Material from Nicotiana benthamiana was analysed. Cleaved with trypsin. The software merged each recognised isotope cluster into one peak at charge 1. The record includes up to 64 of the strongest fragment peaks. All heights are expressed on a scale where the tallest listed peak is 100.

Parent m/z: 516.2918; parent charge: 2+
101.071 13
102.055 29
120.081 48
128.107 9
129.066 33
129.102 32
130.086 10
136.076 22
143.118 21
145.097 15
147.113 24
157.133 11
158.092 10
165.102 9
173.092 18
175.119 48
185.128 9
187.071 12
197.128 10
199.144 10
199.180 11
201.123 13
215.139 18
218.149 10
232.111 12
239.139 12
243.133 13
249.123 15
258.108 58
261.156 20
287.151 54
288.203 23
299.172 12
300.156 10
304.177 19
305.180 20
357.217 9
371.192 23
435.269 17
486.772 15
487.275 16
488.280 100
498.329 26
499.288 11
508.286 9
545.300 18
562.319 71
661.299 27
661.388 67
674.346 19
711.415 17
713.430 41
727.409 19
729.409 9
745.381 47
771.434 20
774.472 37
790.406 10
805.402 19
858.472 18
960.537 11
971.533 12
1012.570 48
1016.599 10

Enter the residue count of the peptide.
The peptide is 10 residues long.

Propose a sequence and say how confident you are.
AGELVSTLNK
Match probability: 99%

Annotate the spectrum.
a2+ 101.071 | imm E 102.055 | b2+ 129.066 | y1-H2O+ 129.102 | y1-NH3+ 130.086 | y1+ 147.113 | b3+ 258.108 | y2+ 261.156 | internal GEL 300.156 | y3-NH3+ 357.217 | b4+ 371.192 | y5+ 562.319 | y6+ 661.388 | y7+ 774.472 | y9+ 960.537

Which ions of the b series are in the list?
b2, b3 and b4.

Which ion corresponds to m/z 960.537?
The identity of the m/z 960.537 peak is y9+: the last 9 residues (GELVSTLNK), charge 1+.

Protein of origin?
F-box-like/WD repeat-containing protein TBL1XR1 (LOC104211096, A0A1U7V082, Nicotiana sylvestris), residues 309 to 318 (shared; other genes: 1).

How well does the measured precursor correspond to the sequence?
The theoretical m/z is 516.2902, which gives an error of +3.1 ppm.